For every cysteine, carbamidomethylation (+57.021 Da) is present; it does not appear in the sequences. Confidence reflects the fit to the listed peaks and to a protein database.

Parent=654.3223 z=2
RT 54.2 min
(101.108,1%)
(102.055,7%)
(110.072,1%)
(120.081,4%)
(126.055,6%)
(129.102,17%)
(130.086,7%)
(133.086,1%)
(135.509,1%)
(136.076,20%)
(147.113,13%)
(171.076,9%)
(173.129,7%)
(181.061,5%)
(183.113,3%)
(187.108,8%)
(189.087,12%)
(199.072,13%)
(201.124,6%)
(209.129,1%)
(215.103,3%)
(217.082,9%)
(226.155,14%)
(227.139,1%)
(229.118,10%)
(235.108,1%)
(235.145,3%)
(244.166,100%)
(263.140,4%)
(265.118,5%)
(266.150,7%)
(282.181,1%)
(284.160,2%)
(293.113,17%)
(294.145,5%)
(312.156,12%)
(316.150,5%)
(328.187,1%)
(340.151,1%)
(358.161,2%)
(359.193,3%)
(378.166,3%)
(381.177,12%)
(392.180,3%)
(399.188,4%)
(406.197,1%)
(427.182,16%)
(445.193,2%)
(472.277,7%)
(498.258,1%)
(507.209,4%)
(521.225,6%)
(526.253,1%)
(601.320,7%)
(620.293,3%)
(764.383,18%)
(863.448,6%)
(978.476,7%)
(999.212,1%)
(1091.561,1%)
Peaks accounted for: 101.108 K immonium | 102.055 a1 | 129.102 y1-H2O | 130.086 y1-NH3 | 136.076 Y immonium | 147.113 y1 | 173.129 SL-CO internal | 183.113 SL-H2O internal | 187.108 DV-CO internal | 189.087 a2 | 199.072 b2-H2O | 201.124 SL internal | 215.103 DV internal | 217.082 b2 | 226.155 y2-H2O | 227.139 y2-NH3 | 229.118 LD internal | 235.145 VY-CO internal | 244.166 y2 | 263.140 VY internal | 265.118 YE-CO internal | 293.113 YE internal | 312.156 b3-H2O | 316.150 SLD internal | 328.187 LDV internal | 340.151 ELD-H2O internal | 358.161 ELD internal | 359.193 y3 | 378.166 DVY internal | 392.180 VYE internal | 406.197 YEL internal | 427.182 b4-H2O | 445.193 b4 | 472.277 y4 | 507.209 DVYE internal | 521.225 YELD internal | 526.253 b5-H2O | 601.320 y5 | 764.383 y6 | 863.448 y7 | 978.476 y8 | 1091.561 y9
Interpretation: ESLDVYELDPK, 0.99
Modified residues: none
Molecular formula: C58H90N12O22
Theoretical neutral mass: 1306.6293 Da
Share of listed intensity explained: 85%
Backbone bonds with an ion: 9 of 10
From protein: Acid ceramidase (Asah1, Q9WV54)
Species: Mus musculus
Order taken from the database: E1-S2

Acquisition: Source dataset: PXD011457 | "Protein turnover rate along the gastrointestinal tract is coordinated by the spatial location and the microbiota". Biological source: Mus musculus. Experimental condition: fraction: SAX fraction pH 3. Proteins were proteolysed with trypsin. Method used for fragmentation: HCD.